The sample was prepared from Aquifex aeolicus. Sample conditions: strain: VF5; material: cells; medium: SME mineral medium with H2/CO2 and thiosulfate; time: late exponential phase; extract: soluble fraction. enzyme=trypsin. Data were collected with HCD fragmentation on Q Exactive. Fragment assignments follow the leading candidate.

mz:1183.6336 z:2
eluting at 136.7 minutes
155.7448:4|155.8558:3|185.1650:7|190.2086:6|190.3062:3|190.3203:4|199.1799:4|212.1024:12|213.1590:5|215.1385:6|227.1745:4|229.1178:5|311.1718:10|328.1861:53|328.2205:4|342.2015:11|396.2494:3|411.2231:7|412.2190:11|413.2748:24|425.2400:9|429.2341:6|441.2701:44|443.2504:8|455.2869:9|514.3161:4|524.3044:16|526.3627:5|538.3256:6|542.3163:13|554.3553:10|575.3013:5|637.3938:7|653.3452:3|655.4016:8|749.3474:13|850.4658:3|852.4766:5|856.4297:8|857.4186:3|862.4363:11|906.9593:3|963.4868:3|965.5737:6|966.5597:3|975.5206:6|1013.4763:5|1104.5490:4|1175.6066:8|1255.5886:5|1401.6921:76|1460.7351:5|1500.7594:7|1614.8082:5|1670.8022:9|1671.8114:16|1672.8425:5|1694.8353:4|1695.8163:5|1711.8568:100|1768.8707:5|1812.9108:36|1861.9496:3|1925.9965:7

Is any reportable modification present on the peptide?
Yes: propionamide on C16.

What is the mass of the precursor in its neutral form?
Mass (neutral) 2365.253 Da, computed as (m/z − 1.00728) × 2.

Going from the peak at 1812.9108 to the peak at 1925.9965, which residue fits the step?
They sit 113.0857 apart, and that matches leucine or isoleucine (L/I) (residue mass 113.0841).

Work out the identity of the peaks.
y5 (575.3013); y6 (749.3474); y7 (862.4363); y8 (975.5206); y9 (1104.5490); y10 (1175.6066); y12 (1401.6921); y13 (1500.7594); y14 (1614.8082); y15 (1711.8568); y15^2 (856.4297); y16 (1812.9108); y16^2 (906.9593); y17 (1925.9965); y17^2 (963.4868); b2 (213.1590); b3 (328.1861); b4 (441.2701); b5 (554.3553); b6 (655.4016); b9 (965.5737); y15-17 (1694.8353); b6-18 (637.3938); a2 (185.1650); a4 (413.2748); a5 (526.3627); int. LI-28 (199.1799); int. PN (212.1024); int. IT (215.1385); int. LI (227.1745); int. DL (229.1178); int. PNV (311.1718); int. LIT (328.2205); int. DLI (342.2015); int. TPNV (412.2190); int. DLIT (443.2504); int. PEAEIL (653.3452)

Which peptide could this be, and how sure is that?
{"IVDLITPNVPEAEILC(pam)GEEIK": "90%"}

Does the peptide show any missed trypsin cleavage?
None were missed.

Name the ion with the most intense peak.
m/z 1711.8568, ion y15, the last 15 residues (PNVPEAEILCGEEIK), charge 1+.

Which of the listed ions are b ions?
b2, b3, b4, b5, b6 and b9.